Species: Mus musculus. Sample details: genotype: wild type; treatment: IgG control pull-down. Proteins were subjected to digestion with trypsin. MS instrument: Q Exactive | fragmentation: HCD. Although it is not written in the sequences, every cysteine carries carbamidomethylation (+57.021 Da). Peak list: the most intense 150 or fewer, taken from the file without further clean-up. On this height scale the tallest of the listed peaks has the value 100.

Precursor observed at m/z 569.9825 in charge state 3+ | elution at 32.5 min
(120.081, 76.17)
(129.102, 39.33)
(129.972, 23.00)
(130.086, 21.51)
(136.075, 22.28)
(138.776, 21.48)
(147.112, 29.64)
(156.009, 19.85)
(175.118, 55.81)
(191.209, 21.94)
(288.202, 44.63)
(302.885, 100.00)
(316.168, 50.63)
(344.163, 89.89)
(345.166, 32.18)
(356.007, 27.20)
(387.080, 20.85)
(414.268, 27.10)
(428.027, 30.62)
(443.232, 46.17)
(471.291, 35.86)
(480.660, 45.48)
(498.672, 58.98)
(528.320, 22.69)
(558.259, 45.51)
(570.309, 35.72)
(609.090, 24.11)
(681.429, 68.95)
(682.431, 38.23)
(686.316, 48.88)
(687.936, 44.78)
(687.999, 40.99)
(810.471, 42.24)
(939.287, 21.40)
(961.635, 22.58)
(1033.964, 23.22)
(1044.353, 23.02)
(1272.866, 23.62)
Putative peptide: (+26)-M(ox)GLVDQLVEPLGPGIK (high)
Monoisotopic mass: 1706.9277 Da; Backbone bonds with an ion: 9 of 15; Protein match: Trifunctional enzyme subunit alpha, mitochondrial (Hadha, Q8BMS1); Taxon: Mus musculus; Precursor neutral mass: 1706.926 Da; Residues the ladder does not order: M1-L3, L7-V8, P10-L11, P13-I15
Peaks accounted for:
ion	m/z
b3	344.163
y7	681.429
a3	316.168
b6	686.316
b4	443.232
b5	558.259
y8	810.471
y1-H2O	129.102
y7 13C	682.431
y5	471.291
b3 13C	345.166
y1	147.112
y4	414.268
y1-NH3	130.086